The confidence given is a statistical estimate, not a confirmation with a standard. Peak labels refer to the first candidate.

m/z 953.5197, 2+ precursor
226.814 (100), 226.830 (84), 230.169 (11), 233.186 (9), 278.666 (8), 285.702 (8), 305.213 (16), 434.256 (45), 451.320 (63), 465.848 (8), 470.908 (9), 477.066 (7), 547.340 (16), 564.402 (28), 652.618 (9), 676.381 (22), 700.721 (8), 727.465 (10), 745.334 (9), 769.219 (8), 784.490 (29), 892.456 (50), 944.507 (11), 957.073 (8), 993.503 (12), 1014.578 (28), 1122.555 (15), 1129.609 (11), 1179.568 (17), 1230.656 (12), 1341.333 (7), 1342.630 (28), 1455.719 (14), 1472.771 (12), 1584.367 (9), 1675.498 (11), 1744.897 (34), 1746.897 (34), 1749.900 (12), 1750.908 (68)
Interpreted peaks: 451.320 -> y1, 564.402 -> y2, 727.465 -> y3, 784.490 -> y4, 1014.578 -> y6, 1129.609 -> y7, 1230.656 -> y8, 1472.771 -> y10, 434.256 -> b1, 547.340 -> b2, 676.381 -> b3, 892.456 -> b5, 993.503 -> b6, 1122.555 -> b7, 1179.568 -> b8, 1342.630 -> b9, 1455.719 -> b10, 944.507 -> prec-H2O(2+), 305.213 -> whole tag
Interpretation: (tmtpro)-EIETDTEGYLK(tmtpro)
Chance of being right: 99%
Lower-ranked matches: none
Mods: a TMTpro tag on the N-terminus and a TMTpro tag on K11
Monoisotopic mass: 1905.0228 Da
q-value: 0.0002
Order taken from the database: none

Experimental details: Digested with trypsin. The instrument was Orbitrap Fusion Lumos.